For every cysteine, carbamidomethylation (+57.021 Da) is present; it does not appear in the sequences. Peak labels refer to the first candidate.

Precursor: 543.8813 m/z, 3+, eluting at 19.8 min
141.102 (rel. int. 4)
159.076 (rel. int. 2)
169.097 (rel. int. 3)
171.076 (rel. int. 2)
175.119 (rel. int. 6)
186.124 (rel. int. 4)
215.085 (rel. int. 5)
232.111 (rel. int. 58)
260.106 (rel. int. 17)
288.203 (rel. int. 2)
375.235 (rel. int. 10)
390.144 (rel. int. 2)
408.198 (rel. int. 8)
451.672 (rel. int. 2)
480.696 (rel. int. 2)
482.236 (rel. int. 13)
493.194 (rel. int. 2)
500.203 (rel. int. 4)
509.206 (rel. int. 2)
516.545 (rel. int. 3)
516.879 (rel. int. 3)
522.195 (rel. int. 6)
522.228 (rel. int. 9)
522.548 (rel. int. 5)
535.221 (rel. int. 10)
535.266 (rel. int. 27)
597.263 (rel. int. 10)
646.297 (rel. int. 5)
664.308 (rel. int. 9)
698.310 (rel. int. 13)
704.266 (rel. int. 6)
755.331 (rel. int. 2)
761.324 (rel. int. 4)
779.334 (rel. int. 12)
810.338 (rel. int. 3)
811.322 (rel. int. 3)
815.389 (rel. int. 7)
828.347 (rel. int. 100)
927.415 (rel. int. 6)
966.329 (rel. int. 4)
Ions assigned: 169.097 is b2-NH3; 175.119 is y1; 186.124 is b2; 288.203 is y2; 375.235 is y3; 522.548 is precursor-CH4SO^3; 535.266 is y4; 646.297 is y5-H2O; 664.308 is y5; 704.266 is b6; 761.324 is y6-H2O; 779.334 is y6; 966.329 is b8
Best hit: GKNCEDM(+15.99)DECSIR (secure, 99%)
Monoisotopic mass: 1628.6229 Da; Explained intensity: 25%; Backbone bonds with an ion: 8 of 12; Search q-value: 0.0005; Protein match: Fibrillin-1 (FBN1, P35555); Location: 567-579; Taxon: Homo sapiens; Measured neutral mass: 1628.622 Da; Cleavage: one end was not made by the enzyme

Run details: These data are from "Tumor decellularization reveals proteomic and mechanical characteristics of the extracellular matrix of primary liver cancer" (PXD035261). The specimen is from Homo sapiens. The peptides come from proteins digested with trypsin. Instrument used: Orbitrap Fusion Lumos. Fragmentation used: HCD.